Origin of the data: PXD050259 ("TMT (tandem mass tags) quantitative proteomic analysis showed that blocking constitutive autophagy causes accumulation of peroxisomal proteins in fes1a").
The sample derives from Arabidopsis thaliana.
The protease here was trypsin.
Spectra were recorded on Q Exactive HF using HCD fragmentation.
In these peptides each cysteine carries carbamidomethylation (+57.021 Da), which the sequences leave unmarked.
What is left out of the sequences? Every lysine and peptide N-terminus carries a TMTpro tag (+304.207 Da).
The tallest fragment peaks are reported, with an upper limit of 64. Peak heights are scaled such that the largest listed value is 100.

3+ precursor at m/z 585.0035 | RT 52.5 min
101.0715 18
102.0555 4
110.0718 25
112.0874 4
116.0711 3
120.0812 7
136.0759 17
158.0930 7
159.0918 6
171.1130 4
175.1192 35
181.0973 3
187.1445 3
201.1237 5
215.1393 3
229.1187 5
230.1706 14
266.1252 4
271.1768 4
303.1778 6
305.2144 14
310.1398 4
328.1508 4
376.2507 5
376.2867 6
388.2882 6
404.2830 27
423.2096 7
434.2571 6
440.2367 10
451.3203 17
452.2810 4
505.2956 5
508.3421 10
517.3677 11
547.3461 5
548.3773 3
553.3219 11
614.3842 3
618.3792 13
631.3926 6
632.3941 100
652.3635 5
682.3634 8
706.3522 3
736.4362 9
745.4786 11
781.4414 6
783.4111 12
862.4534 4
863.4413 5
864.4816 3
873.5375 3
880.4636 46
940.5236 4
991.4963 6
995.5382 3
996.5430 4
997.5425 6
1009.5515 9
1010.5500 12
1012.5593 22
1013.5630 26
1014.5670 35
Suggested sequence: VLDIQPTEIHQR (confident)
Theoretical neutral mass: 1751.9855 Da
Intensity explained: 58%
Bonds covered: 11 of 11
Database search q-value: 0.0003
Fragment annotation: 175.1192 [y1+], 303.1778 [y2+], 440.2367 [y3+], 553.3219 [y4+], 682.3634 [y5+], 783.4111 [y6+], 880.4636 [y7+], 404.2830 [b1+], 517.3677 [b2+], 632.3941 [b3+], 745.4786 [b4+], 873.5375 [b5+], 158.0930 [y1-NH3+], 423.2096 [y3-NH3+], 862.4534 [y7-H2O+], 863.4413 [y7-NH3+], 991.4963 [y8-NH3+], 614.3842 [b3-H2O+], 376.2867 [a1+], 201.1237 [int. LD-CO], 229.1187 [int. LD], 266.1252 [int. HQ], 310.1398 [int. PTE-H2O], 328.1508 [int. PTE], 706.3522 [int. PTEIHQ], 101.0715 [Imm-Q], 102.0555 [Imm-E], 110.0718 [Imm-H], 112.0874 [Imm-R-NH3], 305.2144 [cleaved tag]